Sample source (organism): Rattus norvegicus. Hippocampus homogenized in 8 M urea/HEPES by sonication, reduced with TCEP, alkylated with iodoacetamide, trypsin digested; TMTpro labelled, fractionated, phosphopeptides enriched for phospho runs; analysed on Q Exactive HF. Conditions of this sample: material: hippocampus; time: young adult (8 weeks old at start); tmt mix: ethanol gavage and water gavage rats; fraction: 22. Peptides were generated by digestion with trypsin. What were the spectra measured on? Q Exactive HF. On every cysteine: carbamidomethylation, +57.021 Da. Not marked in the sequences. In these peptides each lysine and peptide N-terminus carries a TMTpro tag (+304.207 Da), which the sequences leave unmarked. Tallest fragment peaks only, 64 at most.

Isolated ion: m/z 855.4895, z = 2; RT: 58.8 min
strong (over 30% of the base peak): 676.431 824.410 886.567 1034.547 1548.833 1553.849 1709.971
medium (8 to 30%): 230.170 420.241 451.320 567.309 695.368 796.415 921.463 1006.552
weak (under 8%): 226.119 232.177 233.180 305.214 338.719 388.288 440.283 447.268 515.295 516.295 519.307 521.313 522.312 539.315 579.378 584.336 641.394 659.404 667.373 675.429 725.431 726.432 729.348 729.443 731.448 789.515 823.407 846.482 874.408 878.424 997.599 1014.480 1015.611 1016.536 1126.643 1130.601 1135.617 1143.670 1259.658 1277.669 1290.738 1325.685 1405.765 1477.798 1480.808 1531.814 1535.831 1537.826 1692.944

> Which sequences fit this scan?
  DFQEPLPQK, probability 99%

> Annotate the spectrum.
internal-PQ = 226.119; cleaved tag = 305.214; b1 = 420.241; y1 = 451.320; a2 = 539.315; b2 = 567.309; y2 = 579.378; y3-17 = 659.404; a3 = 667.373; y3 = 676.431; b3 = 695.368; y4 = 789.515; a4 = 796.415; b4 = 824.410; prec-18^2+ = 846.482; y5 = 886.567; b5 = 921.463; y6-18 = 997.599; a6 = 1006.552; y6 = 1015.611; b6-18 = 1016.536; b6 = 1034.547; y7-17 = 1126.643; y7 = 1143.670; b8 = 1259.658; y8 = 1290.738; prec = 1709.971

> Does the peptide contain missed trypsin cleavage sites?
Missed sites: 0.

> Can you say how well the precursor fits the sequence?
Theoretical m/z = 855.4895, thus error = 0.0 ppm.

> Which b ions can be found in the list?
b1, b2, b3, b4, b5, b6 and b8.

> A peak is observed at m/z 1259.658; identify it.
m/z 1259.658 corresponds to b8, i.e. the first 8 residues (DFQEPLPQ), charge 1+.